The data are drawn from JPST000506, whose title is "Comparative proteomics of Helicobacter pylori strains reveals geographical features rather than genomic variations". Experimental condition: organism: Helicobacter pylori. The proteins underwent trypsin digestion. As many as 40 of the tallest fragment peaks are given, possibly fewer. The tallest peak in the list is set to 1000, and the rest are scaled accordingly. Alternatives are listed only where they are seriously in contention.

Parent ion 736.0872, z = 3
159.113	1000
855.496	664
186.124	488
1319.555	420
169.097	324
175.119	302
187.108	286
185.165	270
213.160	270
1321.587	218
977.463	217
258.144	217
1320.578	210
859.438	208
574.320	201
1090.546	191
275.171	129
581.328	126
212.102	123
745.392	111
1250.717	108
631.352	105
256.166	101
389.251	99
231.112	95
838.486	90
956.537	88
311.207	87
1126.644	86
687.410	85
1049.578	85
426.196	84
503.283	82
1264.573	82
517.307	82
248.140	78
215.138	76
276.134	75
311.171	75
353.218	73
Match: VGKPNVDKIEGLTPAIAIDQK (probable, 90%)
Monoisotopic mass: 2205.2369 Da
Intensity explained: 29%
Bonds covered: 8 of 20
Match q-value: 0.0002
Precursor neutral mass: 2205.240 Da
Order not fixed by the main ion series: V1-K8, I9-E10, G11-L12, P14-A15, I18-D19, Q20-K21
Fragment ions:
- 256.166: AIA internal
- 258.144: y2-17
- 275.171: y2
- 311.171: PNV internal
- 353.218: PAIA internal
- 426.196: PNVD internal
- 503.283: y4
- 574.320: y5
- 581.328: PAIAID internal
- 687.410: y6
- 838.486: b8
- 855.496: y8
- 956.537: y9
- 1126.644: y11
- 1250.717: b12